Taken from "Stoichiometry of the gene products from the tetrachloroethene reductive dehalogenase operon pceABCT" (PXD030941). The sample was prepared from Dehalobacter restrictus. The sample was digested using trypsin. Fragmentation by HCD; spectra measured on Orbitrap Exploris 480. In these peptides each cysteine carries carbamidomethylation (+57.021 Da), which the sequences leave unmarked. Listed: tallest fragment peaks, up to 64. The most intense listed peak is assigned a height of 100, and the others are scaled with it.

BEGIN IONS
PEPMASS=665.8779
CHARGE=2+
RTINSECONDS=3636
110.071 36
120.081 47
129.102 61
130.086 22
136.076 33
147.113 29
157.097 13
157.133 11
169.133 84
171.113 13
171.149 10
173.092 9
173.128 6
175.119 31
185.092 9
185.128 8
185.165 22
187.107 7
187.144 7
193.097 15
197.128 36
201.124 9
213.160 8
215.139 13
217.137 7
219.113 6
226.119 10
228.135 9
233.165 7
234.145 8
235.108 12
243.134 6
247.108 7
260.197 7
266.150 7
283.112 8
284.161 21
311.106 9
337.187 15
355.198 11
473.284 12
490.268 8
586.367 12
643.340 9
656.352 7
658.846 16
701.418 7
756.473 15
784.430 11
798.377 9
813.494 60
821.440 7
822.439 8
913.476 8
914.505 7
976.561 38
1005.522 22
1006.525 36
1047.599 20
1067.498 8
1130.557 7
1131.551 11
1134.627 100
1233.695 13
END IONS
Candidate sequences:
  PVSAYGGIIALNR 0.99
PTMs: none
Theoretical neutral mass: 1329.7405 Da
Precursor error: +0.6 ppm
Bonds covered: 9 of 12
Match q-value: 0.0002
Species: Dehalobacter restrictus
Measured neutral mass: 1329.741 Da
Termini: one end was not made by the enzyme
Annotation:
m/z 136.076: immonium Y
m/z 157.133: int. IA-CO
m/z 169.133: a2
m/z 171.113: int. GI
m/z 175.119: y1
m/z 185.128: int. IA
m/z 187.107: int. VS
m/z 197.128: b2
m/z 228.135: int. LN
m/z 235.108: int. AY
m/z 266.150: b3-H2O
m/z 284.161: b3
m/z 337.187: b4-H2O
m/z 355.198: b4
m/z 473.284: y4
m/z 586.367: y5
m/z 756.473: y7
m/z 813.494: y8
m/z 976.561: y9
m/z 1047.599: y10
m/z 1134.627: y11
m/z 1233.695: y12